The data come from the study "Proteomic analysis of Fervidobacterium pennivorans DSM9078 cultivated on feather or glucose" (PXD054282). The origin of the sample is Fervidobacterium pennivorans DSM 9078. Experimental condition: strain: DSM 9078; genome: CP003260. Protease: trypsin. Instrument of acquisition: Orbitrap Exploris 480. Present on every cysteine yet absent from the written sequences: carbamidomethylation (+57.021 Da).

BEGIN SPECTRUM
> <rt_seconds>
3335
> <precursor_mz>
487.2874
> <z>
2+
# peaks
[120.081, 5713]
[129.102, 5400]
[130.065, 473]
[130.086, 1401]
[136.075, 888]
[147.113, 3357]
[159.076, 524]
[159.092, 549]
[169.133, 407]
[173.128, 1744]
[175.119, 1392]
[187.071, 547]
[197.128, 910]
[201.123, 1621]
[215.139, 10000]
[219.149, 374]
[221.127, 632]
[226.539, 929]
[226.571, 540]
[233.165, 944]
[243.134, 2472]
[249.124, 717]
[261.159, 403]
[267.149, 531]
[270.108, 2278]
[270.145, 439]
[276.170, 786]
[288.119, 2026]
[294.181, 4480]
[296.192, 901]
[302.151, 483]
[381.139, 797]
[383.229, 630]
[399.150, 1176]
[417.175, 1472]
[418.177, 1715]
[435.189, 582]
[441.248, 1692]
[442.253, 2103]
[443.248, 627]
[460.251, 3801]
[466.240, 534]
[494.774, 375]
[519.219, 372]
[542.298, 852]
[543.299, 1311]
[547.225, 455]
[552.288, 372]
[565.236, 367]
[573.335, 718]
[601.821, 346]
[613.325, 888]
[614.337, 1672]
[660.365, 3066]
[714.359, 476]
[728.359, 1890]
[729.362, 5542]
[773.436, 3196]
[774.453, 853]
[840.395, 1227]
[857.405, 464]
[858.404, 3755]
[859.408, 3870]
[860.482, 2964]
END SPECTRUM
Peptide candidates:
#1 ISLSIPSTR (prob. 0.99)
Formula: C42H76N12O14
Theoretical neutral mass: 972.5604 Da
Precursor mass error: -0.2 ppm
Explained intensity: 15%
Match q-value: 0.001
Protein's organism: Fervidobacterium pennivorans
Residues the ladder does not order: P6-T8
Marked peaks:
  175.12 y1
  460.25 y4
  573.34 y5
  660.37 y6
  860.48 y8
  201.12 b2
  383.23 b4-H2O
  173.13 a2
Likely co-fragmented peptide: LEDATFFK, 2+, precursor 485.75. Ions: y1 147.11, b2 243.13, y2 294.18, y3 441.25, y4 542.30, y6 728.36, y7 857.41